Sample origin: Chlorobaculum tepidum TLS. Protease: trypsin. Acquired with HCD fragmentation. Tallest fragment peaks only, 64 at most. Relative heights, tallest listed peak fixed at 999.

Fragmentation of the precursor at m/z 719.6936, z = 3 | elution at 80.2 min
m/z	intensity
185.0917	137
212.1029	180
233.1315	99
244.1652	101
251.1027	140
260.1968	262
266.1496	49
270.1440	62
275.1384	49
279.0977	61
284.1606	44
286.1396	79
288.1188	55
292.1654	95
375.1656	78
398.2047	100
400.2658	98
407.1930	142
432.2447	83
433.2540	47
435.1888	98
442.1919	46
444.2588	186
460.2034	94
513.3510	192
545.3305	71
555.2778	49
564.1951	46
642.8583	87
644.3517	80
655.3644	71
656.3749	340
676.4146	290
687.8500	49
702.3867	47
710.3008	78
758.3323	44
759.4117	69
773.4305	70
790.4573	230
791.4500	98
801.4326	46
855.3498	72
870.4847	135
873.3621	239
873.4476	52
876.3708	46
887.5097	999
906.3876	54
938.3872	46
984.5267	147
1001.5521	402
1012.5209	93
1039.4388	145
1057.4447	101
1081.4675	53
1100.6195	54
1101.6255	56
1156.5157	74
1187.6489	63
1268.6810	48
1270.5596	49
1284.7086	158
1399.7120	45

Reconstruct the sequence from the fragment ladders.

The 3+ precursor ion, m/z 719.6936, has neutral mass 2156.059 Da.

Starting from water plus a proton (19.018), the y series reads from the C-terminus:
y2 244.1652: +225.1474 = a mass that would fit K + P
y3 400.2658: +156.1006 = R
y4 513.3510: +113.0852 = L/I
y5 676.4146: +163.0636 = Y
y6 790.4573: +114.0427 = N
y7 887.5097: +97.0524 = P
y8 1001.5521: +114.0424 = N
y9 1100.6195: +99.0674 = V
y10 1187.6489: +87.0294 = S
y11 1284.7086: +97.0597 = P
From the last y ion up to MH+: 872.36 = a gap, not read here

b ladder, read from the N-terminal end, beginning with a proton (1.007):
b2 292.1654: +291.1581 = a mass that would fit K + Y
b3 407.1930: +115.0276 = D
b ion 758.3323: +351.1393 = a gap, not read here
b ion 873.3621: +115.0298 = D
b ion 1057.4447: +184.0826 = a mass that would fit P + S
b ion 1156.5157: +99.0710 = V
b ion 1270.5596: +114.0439 = N

These steps get as far as [291.1581]D[351.1393]DPSVNPNYLR[225.1474], leaving the gaps open. L is written for L/I.

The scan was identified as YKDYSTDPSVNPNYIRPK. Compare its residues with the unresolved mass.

291.1581 = YK (calculated 291.158)
351.1393 = YST (calculated 351.143)
225.1474 = PK (calculated 225.148)
Calculated mass 2156.054 Da; observed 2156.059 Da.

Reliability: 99%
Explained peaks:
- int PS, 185.0917
- int NP, 212.1029
- y2, 244.1652
- int YS, 251.1027
- int PSV-H2O, 266.1496
- b2-NH3, 275.1384
- int DY, 279.0977
- int PSV, 284.1606
- b2, 292.1654
- int PNY, 375.1656
- int PSVN, 398.2047
- y3, 400.2658
- b3, 407.1930
- int YIR, 433.2540
- y7++, 444.2588
- y4, 513.3510
- y11++, 642.8583
- int PNYIR, 644.3517
- y5, 676.4146
- b6, 758.3323
- y6-NH3, 773.4305
- y6, 790.4573
- b7-H2O, 855.3498
- y7-NH3, 870.4847
- b7, 873.3621
- y7, 887.5097
- y8-NH3, 984.5267
- y8, 1001.5521
- b9-H2O, 1039.4388
- b9, 1057.4447
- y9, 1100.6195
- y9 iso1, 1101.6255
- b10, 1156.5157
- y10, 1187.6489
- b11, 1270.5596
- y11, 1284.7086